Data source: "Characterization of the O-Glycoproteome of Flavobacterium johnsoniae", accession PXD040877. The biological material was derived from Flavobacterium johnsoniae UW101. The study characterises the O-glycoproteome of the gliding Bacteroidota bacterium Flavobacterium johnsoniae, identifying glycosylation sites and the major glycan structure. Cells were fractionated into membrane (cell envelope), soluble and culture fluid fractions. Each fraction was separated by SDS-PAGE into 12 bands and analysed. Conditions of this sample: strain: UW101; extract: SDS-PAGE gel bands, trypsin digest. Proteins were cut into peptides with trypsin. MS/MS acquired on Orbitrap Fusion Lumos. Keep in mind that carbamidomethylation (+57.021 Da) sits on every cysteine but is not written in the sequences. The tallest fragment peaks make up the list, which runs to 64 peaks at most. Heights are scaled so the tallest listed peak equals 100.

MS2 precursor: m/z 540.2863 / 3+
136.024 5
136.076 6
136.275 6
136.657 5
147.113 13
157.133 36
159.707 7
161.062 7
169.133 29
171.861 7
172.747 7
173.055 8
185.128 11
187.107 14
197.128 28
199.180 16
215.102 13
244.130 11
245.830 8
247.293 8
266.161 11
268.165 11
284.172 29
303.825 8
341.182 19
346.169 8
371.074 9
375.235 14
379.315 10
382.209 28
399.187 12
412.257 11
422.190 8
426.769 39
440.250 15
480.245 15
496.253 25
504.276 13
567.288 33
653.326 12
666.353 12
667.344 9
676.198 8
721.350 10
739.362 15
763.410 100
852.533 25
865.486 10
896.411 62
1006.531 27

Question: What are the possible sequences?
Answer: VDTTPVSGVPVAPDHK
P(correct): 99%

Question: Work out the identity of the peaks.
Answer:
147.113: y1
187.107: a2
215.102: b2
244.130: int(VSG)
266.161: y2-H2O
268.165: int(PVA)
284.172: y2
341.182: int(PVSG)
382.209: y7 2+
399.187: b4-H2O
440.250: int(PVSGV)
480.245: int(PVAPD)
496.253: y4
567.288: y5
666.353: y6
739.362: b8-H2O
763.410: y7
1006.531: y10

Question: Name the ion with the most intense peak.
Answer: Assignment for m/z 763.410: y7, i.e. the last 7 residues (PVAPDHK), charge 1+.

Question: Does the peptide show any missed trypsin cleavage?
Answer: None.

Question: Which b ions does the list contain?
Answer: b2.